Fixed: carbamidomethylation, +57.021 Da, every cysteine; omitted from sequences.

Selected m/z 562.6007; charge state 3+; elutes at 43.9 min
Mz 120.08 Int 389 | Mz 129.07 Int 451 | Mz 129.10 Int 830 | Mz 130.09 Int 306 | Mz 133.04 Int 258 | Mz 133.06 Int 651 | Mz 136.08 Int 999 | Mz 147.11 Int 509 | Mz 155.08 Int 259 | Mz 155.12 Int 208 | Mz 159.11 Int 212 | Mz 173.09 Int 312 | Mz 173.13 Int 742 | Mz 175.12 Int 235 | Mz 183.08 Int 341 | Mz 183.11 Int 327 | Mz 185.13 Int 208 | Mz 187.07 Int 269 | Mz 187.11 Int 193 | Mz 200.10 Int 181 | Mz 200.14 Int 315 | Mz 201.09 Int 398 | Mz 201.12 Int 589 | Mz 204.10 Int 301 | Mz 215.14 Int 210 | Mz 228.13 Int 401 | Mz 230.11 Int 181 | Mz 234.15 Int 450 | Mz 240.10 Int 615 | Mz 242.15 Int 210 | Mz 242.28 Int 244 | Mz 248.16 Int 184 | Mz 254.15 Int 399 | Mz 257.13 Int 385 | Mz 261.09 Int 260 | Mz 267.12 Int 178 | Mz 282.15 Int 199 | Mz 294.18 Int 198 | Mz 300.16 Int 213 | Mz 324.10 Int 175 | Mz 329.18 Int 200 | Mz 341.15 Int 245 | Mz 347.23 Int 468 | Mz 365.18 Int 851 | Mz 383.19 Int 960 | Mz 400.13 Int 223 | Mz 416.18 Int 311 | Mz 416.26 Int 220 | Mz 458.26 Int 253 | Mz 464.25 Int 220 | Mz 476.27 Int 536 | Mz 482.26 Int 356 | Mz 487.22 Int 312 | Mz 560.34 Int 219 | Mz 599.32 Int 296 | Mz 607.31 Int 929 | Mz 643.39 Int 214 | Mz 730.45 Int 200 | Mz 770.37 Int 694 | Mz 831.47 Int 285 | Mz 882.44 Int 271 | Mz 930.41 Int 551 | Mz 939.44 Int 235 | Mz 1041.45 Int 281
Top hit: EAVTVQQCYMELSK
Estimated confidence: high, 99%
Other candidates: n/a
Modifications: only the fixed ones; Calculated mass: 1684.7800 Da; Precursor error: +0.1 ppm; Bond coverage: 9 of 13; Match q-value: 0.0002; From protein: UDP-arabinopyranose mutase 1 (RGP1, Q9SRT9); Position in protein: 308-321; Observed mass: 1684.780 Da
Fragment annotation: {"y1-H2O": 129.10, "y1-NH3": 130.09, "Imm-C(cam)": 133.04, "Imm-Y": 136.08, "y1": 147.11, "a2": 173.09, "b2-H2O": 183.08, "b2": 201.09, "y2": 234.15, "b3-H2O": 282.15, "b3": 300.16, "int. TVQ": 329.18, "y3": 347.23, "b4-H2O": 383.19, "y4-H2O": 458.26, "y4": 476.27, "b5-H2O": 482.26, "y5": 607.31, "y6": 770.37, "y7": 930.41, "y8-NH3": 1041.45}

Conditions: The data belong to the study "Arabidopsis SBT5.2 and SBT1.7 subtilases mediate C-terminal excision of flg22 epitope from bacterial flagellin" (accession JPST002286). Recorded for this sample: organism: Arabidopsis thaliana; strain: Columbia; material: submerged culture medium; genotype: wild type; medium: B5 liquid medium with 1% sucrose; extract: Lys-C/trypsin digest. Digestion: trypsin. Instrument = Q Exactive; fragmentation = HCD.